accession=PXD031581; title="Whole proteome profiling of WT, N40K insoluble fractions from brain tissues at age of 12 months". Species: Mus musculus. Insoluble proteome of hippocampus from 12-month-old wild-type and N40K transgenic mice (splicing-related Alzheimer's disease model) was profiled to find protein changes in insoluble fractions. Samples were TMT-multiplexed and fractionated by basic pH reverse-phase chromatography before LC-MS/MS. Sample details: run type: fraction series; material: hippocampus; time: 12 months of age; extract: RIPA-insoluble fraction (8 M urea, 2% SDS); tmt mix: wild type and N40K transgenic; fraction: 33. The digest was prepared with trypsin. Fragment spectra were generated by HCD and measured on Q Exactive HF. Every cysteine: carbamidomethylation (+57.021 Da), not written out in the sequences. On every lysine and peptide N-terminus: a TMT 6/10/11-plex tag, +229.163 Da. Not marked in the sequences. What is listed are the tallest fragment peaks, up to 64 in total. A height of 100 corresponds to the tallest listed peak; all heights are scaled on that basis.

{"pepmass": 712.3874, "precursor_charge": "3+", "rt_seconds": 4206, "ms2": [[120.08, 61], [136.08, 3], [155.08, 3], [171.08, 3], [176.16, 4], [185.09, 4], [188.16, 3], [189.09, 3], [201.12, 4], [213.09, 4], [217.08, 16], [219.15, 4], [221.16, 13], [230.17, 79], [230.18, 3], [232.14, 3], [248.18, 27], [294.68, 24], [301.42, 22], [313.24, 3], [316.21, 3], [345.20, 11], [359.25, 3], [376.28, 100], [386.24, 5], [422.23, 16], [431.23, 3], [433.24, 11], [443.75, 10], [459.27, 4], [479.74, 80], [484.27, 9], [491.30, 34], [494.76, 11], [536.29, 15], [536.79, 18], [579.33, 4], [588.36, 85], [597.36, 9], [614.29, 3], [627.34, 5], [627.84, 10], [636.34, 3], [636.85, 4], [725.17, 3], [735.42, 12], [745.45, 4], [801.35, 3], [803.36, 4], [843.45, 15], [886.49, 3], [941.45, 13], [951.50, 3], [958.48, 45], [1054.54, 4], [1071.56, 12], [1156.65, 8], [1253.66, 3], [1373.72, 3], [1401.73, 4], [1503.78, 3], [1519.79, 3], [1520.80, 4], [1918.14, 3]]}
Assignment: DRINDDLISEFPDK (prob. 99%)
Formula: C88[13C]8H153N21[15N]2O31 | Explained intensity: 78% | Bonds covered: 10 of 13 | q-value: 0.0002 | Neutral mass: 2134.140 Da | Residues the ladder does not order: R2-D5
Assigned peaks:
y1 376.28
y2 491.30
y3 588.36
y3 2+ 294.68
y4 735.42
y6 951.50
b1 345.20
b5 843.45
b5 2+ 422.23
b6 958.48
b6 2+ 479.74
b7 1071.56
b7 2+ 536.29
b9 2+ 636.34
y1-NH3 359.25
b2-NH3 484.27
b3-NH3 597.36
b6-NH3 941.45
b7-NH3 1054.54
b9-H2O 1253.66
b9-H2O 2+ 627.34
internal PD-CO 185.09
internal SE-CO 189.09
internal IS 201.12
internal PD 213.09
internal SE 217.08
imm(F) 120.08
cleaved tag 230.17
b7 2+ isotope 536.79
b9 2+ isotope 636.85